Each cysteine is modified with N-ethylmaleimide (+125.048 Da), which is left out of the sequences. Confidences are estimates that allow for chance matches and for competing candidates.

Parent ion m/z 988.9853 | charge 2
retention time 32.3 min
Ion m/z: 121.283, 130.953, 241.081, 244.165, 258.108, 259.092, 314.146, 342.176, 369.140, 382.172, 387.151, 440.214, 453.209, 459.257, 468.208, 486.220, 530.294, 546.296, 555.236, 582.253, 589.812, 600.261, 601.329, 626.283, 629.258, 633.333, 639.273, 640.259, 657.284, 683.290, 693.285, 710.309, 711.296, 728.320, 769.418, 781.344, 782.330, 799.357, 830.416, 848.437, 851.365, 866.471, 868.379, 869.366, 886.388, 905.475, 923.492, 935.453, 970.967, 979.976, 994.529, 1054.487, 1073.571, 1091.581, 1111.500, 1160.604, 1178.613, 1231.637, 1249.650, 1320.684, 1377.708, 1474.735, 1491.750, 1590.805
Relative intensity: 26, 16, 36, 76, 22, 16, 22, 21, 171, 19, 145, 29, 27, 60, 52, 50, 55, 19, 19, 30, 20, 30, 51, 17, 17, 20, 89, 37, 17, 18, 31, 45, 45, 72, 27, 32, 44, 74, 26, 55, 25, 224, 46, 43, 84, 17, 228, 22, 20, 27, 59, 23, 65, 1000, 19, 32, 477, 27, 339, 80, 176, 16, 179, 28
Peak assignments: 244.165 = y_2, 459.257 = y_5, 530.294 = y_6, 601.329 = y_7, 769.418 = y_9, 866.471 = y_10, 923.492 = y_11, 994.529 = y_12, 1091.581 = y_13, 546.296 = y_13 2+, 1178.613 = y_14, 589.812 = y_14 2+, 1249.650 = y_15, 1320.684 = y_16, 1377.708 = y_17, 1491.750 = y_18, 259.092 = b_2, 387.151 = b_3, 486.220 = b_4, 600.261 = b_5, 657.284 = b_6, 728.320 = b_7, 799.357 = b_8, 886.388 = b_9, 1054.487 = b_11, 1111.500 = b_12, 905.475 = y_11-H2O, 1073.571 = y_13-H2O, 1160.604 = y_14-H2O, 1231.637 = y_15-H2O, 1474.735 = y_18-NH3, 241.081 = b_2-H2O, 369.140 = b_3-H2O, 468.208 = b_4-H2O, 582.253 = b_5-H2O, 639.273 = b_6-H2O, 640.259 = b_6-NH3, 710.309 = b_7-H2O, 711.296 = b_7-NH3, 781.344 = b_8-H2O, 782.330 = b_8-NH3, 868.379 = b_9-H2O, 869.366 = b_9-NH3, 979.976 = p-H2O 2+, 258.108 = internal EQ, 314.146 = internal NGAA, 342.176 = internal QVN
Leading candidate: EEQVNGAASPAGPPAAAGGTPK 0.99
Precursor neutral mass: 1975.956 Da

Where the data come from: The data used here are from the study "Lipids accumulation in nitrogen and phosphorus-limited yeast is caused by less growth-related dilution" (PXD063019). The study's record names Yarrowia lipolytica and Rhodotorula toruloides. Experimental condition: strain: IFO0880; material: cells; method: label-free data-dependent acquisition, Orbitrap Fusion Lumos. Proteins were digested with trypsin. For these spectra the fragmentation method was HCD.